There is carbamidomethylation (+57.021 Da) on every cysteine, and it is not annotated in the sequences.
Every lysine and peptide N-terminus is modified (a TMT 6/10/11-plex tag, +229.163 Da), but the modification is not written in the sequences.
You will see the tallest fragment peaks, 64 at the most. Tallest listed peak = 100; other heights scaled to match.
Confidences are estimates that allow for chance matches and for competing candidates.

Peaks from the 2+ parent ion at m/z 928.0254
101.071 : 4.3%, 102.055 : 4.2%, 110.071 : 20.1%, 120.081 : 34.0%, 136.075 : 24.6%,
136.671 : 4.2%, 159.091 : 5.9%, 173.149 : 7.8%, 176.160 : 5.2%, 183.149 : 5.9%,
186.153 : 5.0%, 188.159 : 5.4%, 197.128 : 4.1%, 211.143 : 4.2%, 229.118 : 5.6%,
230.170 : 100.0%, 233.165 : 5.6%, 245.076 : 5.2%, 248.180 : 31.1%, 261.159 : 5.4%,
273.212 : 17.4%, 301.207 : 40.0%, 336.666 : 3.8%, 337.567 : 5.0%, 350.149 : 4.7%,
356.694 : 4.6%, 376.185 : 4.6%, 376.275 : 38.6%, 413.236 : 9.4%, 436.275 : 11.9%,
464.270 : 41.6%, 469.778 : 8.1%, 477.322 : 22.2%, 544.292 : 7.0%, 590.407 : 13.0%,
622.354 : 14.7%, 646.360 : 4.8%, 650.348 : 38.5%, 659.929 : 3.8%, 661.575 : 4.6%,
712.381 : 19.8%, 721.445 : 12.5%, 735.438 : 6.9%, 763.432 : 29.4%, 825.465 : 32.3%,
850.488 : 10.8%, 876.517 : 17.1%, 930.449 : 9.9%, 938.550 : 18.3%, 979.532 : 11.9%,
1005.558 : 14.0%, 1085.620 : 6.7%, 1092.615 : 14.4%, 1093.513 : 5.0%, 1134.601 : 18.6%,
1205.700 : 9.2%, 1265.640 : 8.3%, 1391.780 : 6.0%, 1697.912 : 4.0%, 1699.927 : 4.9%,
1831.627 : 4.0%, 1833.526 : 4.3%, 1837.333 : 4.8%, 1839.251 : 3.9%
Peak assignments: 102.055 [imm. E]; 136.075 [imm. Y]; 159.091 [imm. W]; 230.170 [cleaved tag]; 273.212 [a(1)]; 301.207 [b(1)]; 350.149 [YW internal]; 376.275 [y(1)]; 436.275 [a(2)]; 464.270 [b(2)]; 477.322 [y(2)]; 590.407 [y(3)]; 622.354 [a(3)]; 650.348 [b(3)]; 721.445 [y(4)]; 735.438 [a(4)]; 763.432 [b(4)]; 850.488 [y(5)]; 876.517 [b(5)]; 979.532 [y(6)]; 1005.558 [b(6)]; 1092.615 [y(7)]; 1134.601 [b(7)]; 1205.700 [y(8)]; 1265.640 [b(8)]; 1391.780 [y(9)]
Leading candidate: AYWLLEEMLTK
Conf.: 99%
Could also be: none
Modifications: only the fixed ones
Molecular formula: C82[13C]8H141N15[15N]2O22S
Calculated mass: 1854.0367 Da
Protein: BAG family molecular chaperone regulator 4 (Bag4, Q8CI61)
Protein positions: 408-418
Stretches of unproven order: none

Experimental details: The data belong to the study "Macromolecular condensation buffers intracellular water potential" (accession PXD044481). The specimen is from Mus musculus. Sample conditions: material: primary lung fibroblasts; tmt channels: control, hypoosmotic, hyperosmotic, low temperature, high temperature (duplicates) mixed in one run. Protease: trypsin. The measurements used Q Exactive as the mass spectrometer and HCD for fragmentation.